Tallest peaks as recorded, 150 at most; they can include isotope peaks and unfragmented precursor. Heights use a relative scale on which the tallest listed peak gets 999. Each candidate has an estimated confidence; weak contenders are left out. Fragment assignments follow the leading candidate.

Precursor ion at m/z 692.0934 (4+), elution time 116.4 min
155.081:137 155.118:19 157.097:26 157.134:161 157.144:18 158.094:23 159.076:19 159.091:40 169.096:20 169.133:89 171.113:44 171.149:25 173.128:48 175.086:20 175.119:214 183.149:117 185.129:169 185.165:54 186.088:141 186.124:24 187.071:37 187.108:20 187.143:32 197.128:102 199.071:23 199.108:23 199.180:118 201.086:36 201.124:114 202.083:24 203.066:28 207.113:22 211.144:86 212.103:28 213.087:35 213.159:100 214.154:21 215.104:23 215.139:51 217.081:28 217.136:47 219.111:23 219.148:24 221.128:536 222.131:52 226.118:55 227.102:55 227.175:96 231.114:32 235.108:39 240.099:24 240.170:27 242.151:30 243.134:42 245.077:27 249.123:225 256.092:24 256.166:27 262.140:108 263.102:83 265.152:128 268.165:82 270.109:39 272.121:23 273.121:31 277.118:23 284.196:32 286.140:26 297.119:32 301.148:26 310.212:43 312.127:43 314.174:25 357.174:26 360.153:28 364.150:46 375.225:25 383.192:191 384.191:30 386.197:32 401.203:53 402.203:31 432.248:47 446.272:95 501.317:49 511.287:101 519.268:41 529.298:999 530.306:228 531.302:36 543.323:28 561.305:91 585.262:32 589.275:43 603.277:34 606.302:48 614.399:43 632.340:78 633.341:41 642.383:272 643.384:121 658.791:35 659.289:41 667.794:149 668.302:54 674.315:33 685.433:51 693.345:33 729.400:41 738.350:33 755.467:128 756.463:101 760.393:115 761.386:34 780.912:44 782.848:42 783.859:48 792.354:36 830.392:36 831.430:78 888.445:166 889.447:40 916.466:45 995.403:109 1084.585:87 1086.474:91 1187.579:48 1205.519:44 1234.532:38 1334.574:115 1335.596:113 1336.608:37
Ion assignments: 529.298: y5; 221.128: a2; 642.383: y6; 530.306: y5 M+1; 249.123: b2; 383.192: internal-PGLD; 667.794: b12^2; 186.088: internal-GQ; 155.081: internal-PG; 265.152: y5^2; 755.467: y7; 643.384: y6 M+1; 183.149: internal-PL-CO; 1334.574: b12; 201.124: internal-TV; 995.403: b9; 262.140: y2; 756.463: y7 M+1; 511.287: y5-H2O; 1084.585: y11; 211.144: internal-PL; 263.102: internal-FD; 268.165: internal-IPG; 222.131: a2 M+1; 215.139: internal-LE-CO; 173.128: internal-TV-CO; 1187.579: b23-NH3^2; 432.248: y4; 364.150: b3; 780.912: y15^2; 171.113: internal-GL; 243.134: internal-LE; 782.848: b14-H2O^2; 659.289: b12-NH3^2; 235.108: internal-FD-CO; 187.071: internal-EG; 658.791: b12-H2O^2; 213.087: internal-DP; 603.277: b11^2; 231.114: b2-H2O; 273.121: internal-SGQ; 384.191: internal-PGLD M+1; 242.151: internal-QI; 203.066: internal-DS; 217.081: internal-SE; 301.148: internal-VGSG; 286.140: internal-GLD; 157.097: internal-VG; 375.225: y3; 202.083: internal-GSG; 277.118: internal-EF; 199.071: internal-SE-H2O; 214.154: internal-QI-CO; 159.076: internal-EG-CO
Interpretation: TFDSSEGRDPLEFTVGSGQIIPGLDK
Probability: 90%
Runners-up: nothing close
Formula: C121H189N31O43
Monoisotopic mass: 2764.3556 Da
Precursor mass error: -4.0 ppm
Explained intensity: 58%
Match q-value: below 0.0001
Neutral mass: 2764.344 Da
Stretches of unproven order: T1-F2, S4-D9, P10-L11, F13-V15, G16-Q19, D25-K26
Apparently also in the isolation window: LLLTLAGLTC(cam)QGAQADTAVR, charge 3, m/z 691.38; its peaks: 175.119: y1; 227.175: b2; 446.272: y4; 632.340: y6; 760.393: y7; 831.430: y8

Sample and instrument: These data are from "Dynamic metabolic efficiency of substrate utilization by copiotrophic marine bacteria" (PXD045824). Organisms in this study: Alteromonas macleodii and Ruegeria pomeroyi DSS-3. Cleavage enzyme: trypsin. Spectra from Orbitrap Fusion.